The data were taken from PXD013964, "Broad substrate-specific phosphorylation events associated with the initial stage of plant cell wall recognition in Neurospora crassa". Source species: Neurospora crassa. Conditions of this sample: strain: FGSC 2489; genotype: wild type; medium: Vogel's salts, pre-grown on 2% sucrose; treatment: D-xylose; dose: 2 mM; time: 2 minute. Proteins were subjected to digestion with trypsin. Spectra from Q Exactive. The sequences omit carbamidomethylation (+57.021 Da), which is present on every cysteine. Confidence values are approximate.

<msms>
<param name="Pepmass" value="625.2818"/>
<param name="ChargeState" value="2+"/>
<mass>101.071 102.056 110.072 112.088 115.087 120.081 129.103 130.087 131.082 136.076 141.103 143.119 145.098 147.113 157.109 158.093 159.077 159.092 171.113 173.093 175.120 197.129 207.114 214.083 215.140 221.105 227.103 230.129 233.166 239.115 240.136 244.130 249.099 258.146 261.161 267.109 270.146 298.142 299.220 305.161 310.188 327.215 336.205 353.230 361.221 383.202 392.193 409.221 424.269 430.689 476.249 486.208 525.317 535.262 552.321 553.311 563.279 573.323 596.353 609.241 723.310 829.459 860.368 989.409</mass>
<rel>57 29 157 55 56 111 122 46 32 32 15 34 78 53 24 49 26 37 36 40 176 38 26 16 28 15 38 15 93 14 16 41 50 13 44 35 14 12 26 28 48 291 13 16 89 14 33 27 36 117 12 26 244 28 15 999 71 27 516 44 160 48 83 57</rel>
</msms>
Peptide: LFEHCSDSVR - 0.99
Molecular formula: C52H80N16O18S; Theoretical neutral mass: 1248.5557 Da; Intensity explained: 28%; Cleavages seen: 7 of 9; Source protein: RNA binding protein Jsn1 (NCU06199, Q7SBC4); Location: 674-683; Precursor neutral mass: 1248.549 Da; Stretches of unproven order: L1-F2, S8-V9
What each peak is: immonium E (102.056), immonium H (110.072), immonium R-NH3 (112.088), immonium F (120.081), y(1)-H2O (157.109), y(1)-NH3 (158.093), y(1) (175.120), a(2) (233.166), b(2) (261.161), y(3) (361.221), y(7)(2+) (430.689), y(4) (476.249), y(8)-H2O(2+) (486.208), y(5) (563.279), y(6) (723.310), y(7) (860.368), y(8) (989.409)